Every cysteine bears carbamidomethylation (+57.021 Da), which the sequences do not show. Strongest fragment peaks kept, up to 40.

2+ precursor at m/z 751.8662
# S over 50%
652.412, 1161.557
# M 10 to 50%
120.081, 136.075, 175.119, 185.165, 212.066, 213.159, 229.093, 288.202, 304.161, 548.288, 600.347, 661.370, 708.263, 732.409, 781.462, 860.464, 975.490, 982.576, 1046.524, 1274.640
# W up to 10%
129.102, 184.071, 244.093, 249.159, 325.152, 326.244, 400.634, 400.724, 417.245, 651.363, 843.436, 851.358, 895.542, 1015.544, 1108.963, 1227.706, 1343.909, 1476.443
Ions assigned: 175.119 is y_1, 212.066 is b_2-NH3, 229.093 is b_2, 244.093 is internal DQ, 288.202 is y_2, 325.152 is b_3-NH3, 417.245 is y_3, 548.288 is y_4, 661.370 is y_5, 732.409 is y_6, 843.436 is y_7-NH3, 860.464 is y_7, 975.490 is y_8, 1046.524 is y_9, 1161.557 is y_10, 1274.640 is y_11
Best candidate: NNLDADQAIMELR, firm, 99%
Chemical formula: C61H103N19O23S
Calculated monoisotopic mass: 1501.7195 Da
Share of listed intensity explained: 53%
Bonds covered: 11 of 12
Observed mass: 1501.718 Da
Residues whose order the peaks leave open: none

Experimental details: Sampled organism(s): Schistosoma mansoni. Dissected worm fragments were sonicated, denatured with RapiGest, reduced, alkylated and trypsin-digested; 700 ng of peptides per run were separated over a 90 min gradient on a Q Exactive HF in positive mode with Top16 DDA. The sample: material: esophageal fragment of adult worm; time: adult, 45 days after mouse infection. Peptides were generated by digestion with trypsin. The data come from Q Exactive HF.